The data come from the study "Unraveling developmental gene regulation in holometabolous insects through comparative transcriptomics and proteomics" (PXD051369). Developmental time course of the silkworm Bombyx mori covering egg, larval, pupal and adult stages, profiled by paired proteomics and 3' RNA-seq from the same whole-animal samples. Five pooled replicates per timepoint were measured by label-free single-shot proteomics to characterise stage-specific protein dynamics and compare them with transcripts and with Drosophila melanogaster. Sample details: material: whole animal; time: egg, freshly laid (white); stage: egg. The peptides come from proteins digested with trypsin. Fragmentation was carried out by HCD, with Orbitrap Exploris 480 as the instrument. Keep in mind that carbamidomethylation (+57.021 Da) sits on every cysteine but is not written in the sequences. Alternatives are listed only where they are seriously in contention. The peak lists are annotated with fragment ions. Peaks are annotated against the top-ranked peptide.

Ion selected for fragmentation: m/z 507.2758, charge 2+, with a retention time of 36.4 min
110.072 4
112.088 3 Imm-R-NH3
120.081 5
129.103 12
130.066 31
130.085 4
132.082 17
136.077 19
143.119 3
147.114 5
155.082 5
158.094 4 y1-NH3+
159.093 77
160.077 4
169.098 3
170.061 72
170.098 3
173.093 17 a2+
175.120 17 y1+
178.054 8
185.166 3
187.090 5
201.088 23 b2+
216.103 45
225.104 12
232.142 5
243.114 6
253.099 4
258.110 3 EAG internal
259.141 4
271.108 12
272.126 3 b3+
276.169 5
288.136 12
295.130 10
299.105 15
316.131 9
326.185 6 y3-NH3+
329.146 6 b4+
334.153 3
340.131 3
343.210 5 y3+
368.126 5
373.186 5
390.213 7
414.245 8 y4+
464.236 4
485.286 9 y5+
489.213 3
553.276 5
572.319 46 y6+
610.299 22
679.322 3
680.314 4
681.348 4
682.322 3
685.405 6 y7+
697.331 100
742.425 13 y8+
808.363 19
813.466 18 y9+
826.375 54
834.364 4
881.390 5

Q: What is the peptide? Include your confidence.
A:
1. AEAGISAAPAR (high)

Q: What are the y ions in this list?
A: y1, y3, y4, y5, y6, y7, y8 and y9.

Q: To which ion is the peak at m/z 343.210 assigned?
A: m/z 343.210 corresponds to y3+, i.e. the last 3 residues (PAR), charge 1+.